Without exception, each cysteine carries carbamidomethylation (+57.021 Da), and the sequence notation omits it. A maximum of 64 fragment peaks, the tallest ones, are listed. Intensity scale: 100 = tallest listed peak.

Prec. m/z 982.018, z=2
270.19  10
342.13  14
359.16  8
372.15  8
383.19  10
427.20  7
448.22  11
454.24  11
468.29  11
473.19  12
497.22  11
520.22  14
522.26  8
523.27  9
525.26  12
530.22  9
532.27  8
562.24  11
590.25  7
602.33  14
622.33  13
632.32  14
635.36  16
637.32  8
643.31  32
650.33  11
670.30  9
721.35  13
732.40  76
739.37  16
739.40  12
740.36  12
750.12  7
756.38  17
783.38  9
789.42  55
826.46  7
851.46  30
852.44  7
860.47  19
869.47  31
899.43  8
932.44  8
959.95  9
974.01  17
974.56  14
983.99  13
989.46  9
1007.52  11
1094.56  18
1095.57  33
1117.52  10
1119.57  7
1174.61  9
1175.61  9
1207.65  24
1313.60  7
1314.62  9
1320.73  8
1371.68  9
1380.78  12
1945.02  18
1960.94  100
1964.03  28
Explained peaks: 635.36 is y5, 732.40 is y6, 789.42 is y7, 860.47 is y8, 1007.52 is y9, 1094.56 is y10, 1207.65 is y11, 1320.73 is y12, 530.22 is b5, 643.31 is b6, 756.38 is b7, 869.47 is b8, 1174.61 is b11, 739.37 is b7-NH3, 851.46 is b8-H2O, 852.44 is b8-NH3, 1175.61 is b11+i
ID: GNEQTLLISFAGPPSIYR - 0.99
Modified residues: none | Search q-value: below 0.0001 | Protein: histidine kinase (CCNA_03436, A0A0H3CBK8) | Position in protein: 207-224 | Observed mass: 1962.021 Da

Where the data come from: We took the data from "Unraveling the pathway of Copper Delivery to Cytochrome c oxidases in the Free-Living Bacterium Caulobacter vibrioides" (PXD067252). Species: Caulobacter vibrioides NA1000. Recorded for this sample: strain: NA1000; material: whole cells. Proteins were cut into peptides with trypsin. Analysis was carried out on timsTOF Pro.